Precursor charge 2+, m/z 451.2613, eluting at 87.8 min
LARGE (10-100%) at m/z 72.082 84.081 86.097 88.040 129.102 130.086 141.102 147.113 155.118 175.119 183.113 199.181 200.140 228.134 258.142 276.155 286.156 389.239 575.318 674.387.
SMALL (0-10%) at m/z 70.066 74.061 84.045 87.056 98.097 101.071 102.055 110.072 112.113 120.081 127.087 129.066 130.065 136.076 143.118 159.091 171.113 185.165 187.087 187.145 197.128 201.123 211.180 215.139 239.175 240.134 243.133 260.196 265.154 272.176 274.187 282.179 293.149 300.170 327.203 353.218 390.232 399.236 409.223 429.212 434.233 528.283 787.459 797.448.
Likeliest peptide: NIVWIEK
How sure: 99%
Elemental formula: C43H68N10O11
Share of listed intensity explained: 69%
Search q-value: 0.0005
From protein: Large ribosomal subunit protein mL37 (mrpl-37, O18199)
Species: Caenorhabditis elegans
Measured neutral mass: 900.508 Da
What each peak is: 72.082 V immonium, 84.045 E-H2O immonium, 84.081 K-NH3 immonium, 86.097 L/I immonium, 87.056 a1, 102.055 E immonium, 129.102 y1-H2O, 130.086 y1-NH3, 147.113 y1, 159.091 W immonium, 200.140 a2, 215.139 int IE-CO, 228.134 b2, 243.133 int IE, 258.142 y2-H2O, 272.176 int WI-CO, 276.155 y2, 286.156 int VW, 300.170 int WI, 327.203 b3, 389.239 y3, 399.236 int IVW, 429.212 int WIE, 528.283 int VWIE, 575.318 y4, 674.387 y5

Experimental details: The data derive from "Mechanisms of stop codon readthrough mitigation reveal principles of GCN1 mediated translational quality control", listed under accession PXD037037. The study's record names Caenorhabditis elegans and Homo sapiens. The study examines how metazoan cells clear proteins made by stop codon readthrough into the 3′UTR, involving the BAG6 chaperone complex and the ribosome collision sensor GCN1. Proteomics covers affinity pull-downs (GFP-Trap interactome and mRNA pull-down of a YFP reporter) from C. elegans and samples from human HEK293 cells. The digesting enzyme was trypsin. Tandem mass spectra were obtained on Q Exactive HF by means of HCD fragmentation.